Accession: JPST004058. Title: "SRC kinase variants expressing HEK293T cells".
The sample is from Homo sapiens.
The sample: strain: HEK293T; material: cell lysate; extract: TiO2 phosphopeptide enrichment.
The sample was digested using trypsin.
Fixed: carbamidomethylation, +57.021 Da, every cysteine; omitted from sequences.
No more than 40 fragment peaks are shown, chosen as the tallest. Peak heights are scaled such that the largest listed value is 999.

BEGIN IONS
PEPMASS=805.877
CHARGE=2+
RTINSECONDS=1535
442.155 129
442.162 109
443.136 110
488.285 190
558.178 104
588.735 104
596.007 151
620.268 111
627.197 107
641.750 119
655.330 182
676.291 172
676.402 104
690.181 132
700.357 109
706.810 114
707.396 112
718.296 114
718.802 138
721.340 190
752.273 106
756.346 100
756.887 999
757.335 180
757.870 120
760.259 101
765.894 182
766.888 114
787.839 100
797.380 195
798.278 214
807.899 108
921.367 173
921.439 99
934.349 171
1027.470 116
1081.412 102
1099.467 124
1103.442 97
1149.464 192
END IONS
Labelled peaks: y11++ 706.81 | y12++ 756.35 | b9 1081.41 | parent-H3PO4++ 756.89
Match: VVDRDS[+79.9663]EEAEIIR
Estimated probability: 90%
Close rivals: none
PTMs: phosphorylation on S6
Elemental formula: C63H108N19O28P
Theoretical neutral mass: 1609.7349 Da
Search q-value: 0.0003
Precursor neutral mass: 1609.739 Da